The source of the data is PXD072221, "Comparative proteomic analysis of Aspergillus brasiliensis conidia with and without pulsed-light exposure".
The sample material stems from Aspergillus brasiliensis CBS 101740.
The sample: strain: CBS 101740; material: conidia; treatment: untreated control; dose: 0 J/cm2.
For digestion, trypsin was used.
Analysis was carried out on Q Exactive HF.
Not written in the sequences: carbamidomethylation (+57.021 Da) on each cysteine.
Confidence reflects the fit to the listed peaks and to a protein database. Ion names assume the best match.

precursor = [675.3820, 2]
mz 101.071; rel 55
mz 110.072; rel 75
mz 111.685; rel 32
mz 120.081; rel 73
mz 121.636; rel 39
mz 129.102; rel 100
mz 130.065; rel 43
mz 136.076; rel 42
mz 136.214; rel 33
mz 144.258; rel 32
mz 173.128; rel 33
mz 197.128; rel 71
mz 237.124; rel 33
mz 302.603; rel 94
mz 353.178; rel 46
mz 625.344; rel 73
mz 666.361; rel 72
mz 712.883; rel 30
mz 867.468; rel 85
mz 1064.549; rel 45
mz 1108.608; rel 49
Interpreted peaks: y5 at 625.344; y7 +EI at 867.468; y9 +QI at 1108.608; b3-17 at 353.178; a1 at 101.071; imm H at 110.072
Suggested sequence: QLQIEIHALER - fairly high, 90%
Modified residues: none
Molecular formula: C59H100N18O18
Theoretical neutral mass: 1348.7463 Da
Precursor mass error: +2.3 ppm
Bonds covered: 3 of 10
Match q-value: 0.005
Species: Aspergillus brasiliensis
Observed mass: 1348.749 Da
Residues whose order the peaks leave open: Q1-L2, Q3-I4, E5-I6, H7-R11